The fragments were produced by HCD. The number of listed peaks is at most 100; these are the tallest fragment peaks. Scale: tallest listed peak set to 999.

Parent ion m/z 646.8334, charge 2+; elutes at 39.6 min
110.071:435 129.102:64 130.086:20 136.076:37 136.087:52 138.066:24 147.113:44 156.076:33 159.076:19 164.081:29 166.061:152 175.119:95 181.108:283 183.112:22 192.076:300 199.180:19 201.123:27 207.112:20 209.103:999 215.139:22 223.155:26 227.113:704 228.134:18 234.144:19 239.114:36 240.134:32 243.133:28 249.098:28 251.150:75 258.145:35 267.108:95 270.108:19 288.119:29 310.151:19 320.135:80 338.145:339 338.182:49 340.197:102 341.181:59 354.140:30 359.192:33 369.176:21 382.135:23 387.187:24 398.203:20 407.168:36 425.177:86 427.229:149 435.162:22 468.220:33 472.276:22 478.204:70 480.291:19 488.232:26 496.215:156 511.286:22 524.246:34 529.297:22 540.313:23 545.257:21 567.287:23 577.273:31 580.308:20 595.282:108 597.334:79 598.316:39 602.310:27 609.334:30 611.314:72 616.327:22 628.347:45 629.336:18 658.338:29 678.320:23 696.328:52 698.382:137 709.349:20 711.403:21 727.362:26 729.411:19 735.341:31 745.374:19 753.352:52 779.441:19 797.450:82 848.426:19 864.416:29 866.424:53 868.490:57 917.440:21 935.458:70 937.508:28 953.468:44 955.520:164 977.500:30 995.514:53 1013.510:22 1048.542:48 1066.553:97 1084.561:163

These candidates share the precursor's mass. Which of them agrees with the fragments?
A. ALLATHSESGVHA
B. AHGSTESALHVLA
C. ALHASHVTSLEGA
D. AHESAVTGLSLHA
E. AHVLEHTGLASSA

Option: D; peptide: AHESAVTGLSLHA.

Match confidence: 0.99
Ions assigned:
| m/z | ion |
|---|---|
| 110.071 | imm. H |
| 159.076 | SA internal |
| 181.108 | a2+ |
| 183.112 | VT-H2O internal |
| 201.123 | VT internal |
| 209.103 | b2+ |
| 223.155 | LH-CO internal |
| 227.113 | y2+ |
| 239.114 | HE-CO internal |
| 240.134 | SAV-H2O internal |
| 249.098 | HE-H2O internal |
| 251.150 | LH internal |
| 258.145 | SAV internal |
| 267.108 | HE internal |
| 270.108 | ESA-H2O internal |
| 288.119 | ESA internal |
| 310.151 | a3+ |
| 320.135 | b3-H2O+ |
| 338.145 | b3+ |
| 338.182 | SLH internal |
| 340.197 | y3+ |
| 354.140 | HES internal |
| 359.192 | SAVT internal |
| 387.187 | ESAV internal |
| 407.168 | b4-H2O+ |
| 425.177 | b4+ |
| 427.229 | y4+ |
| 468.220 | a5+ |
| 478.204 | b5-H2O+ |
| 496.215 | b5+ |
| 540.313 | y5+ |
| 567.287 | a6+ |
| 577.273 | b6-H2O+ |
| 595.282 | b6+ |
| 597.334 | y6+ |
| 602.310 | b12++ |
| 611.314 | y12++ |
| 678.320 | b7-H2O+ |
| 696.328 | b7+ |
| 698.382 | y7+ |
| 735.341 | b8-H2O+ |
| 753.352 | b8+ |
| 779.441 | y8-H2O+ |
| 797.450 | y8+ |
| 848.426 | b9-H2O+ |
| 868.490 | y9+ |
| 935.458 | b10-H2O+ |
| 937.508 | y10-H2O+ |
| 953.468 | b10+ |
| 955.520 | y10+ |
| 1048.542 | b11-H2O+ |
| 1066.553 | b11+ |
| 1084.561 | y11+ |